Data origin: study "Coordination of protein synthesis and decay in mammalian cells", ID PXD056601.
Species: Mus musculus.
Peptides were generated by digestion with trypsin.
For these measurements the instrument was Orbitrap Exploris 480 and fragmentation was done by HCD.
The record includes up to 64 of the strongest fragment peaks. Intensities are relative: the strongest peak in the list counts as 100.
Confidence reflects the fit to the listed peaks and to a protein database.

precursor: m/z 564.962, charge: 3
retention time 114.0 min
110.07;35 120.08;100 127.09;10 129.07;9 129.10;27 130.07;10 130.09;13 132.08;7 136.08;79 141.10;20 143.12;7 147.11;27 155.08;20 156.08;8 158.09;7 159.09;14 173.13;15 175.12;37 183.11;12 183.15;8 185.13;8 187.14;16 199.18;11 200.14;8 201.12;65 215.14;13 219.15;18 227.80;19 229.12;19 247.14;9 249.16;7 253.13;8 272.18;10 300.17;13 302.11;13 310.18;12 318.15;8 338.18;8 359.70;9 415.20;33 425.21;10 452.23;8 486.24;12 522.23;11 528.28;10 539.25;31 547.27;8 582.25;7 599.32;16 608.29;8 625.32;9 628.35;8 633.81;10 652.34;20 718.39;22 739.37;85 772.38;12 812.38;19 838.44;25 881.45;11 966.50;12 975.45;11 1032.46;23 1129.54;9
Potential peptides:
1. IWDLAQQVSLNSYR - 0.99
Molecular formula: C76H117N21O23
Theoretical neutral mass: 1691.8631 Da
Explained intensity: 36%
Backbone bonds with an ion: 11 of 13
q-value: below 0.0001
From protein: Methylosome protein WDR77 (Wdr77, Q99J09)
Position in protein: 151-164
Measured neutral mass: 1691.864 Da
Stretches of unproven order: I1-D3
Fragment annotation: 136.08 (imm(Y)); 158.09 (y1-NH3); 159.09 (imm(W)); 175.12 (y1); 272.18 (a2); 338.18 (y2); 415.20 (b3); 425.21 (y3); 486.24 (internal WDLA); 522.23 (y4-NH3); 528.28 (b4); 539.25 (y4); 599.32 (b5); 652.34 (y5); 739.37 (y6); 838.44 (y7); 966.50 (y8)